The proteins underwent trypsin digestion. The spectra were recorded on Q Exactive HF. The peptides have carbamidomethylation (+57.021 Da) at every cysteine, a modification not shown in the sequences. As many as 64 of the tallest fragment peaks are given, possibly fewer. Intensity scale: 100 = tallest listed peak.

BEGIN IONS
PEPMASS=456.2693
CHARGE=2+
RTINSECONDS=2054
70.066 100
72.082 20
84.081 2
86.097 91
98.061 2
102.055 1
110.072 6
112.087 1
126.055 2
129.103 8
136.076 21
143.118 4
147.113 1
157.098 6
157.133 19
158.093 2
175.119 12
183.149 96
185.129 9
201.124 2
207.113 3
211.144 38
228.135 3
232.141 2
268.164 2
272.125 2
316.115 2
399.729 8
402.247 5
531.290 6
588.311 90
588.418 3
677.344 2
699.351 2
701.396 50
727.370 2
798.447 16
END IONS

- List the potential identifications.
  LPIGENIR (confidence 99%)

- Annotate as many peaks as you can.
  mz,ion
70.07,imm. P
86.10,imm. L/I
102.06,imm. E
112.09,imm. R-NH3
158.09,y1-NH3+
175.12,y1+
183.15,a2+
211.14,b2+
228.14,int(NI)
268.16,int(PIG)
399.73,y7++
402.25,y3+
531.29,y4+
588.31,y5+
701.40,y6+
798.45,y7+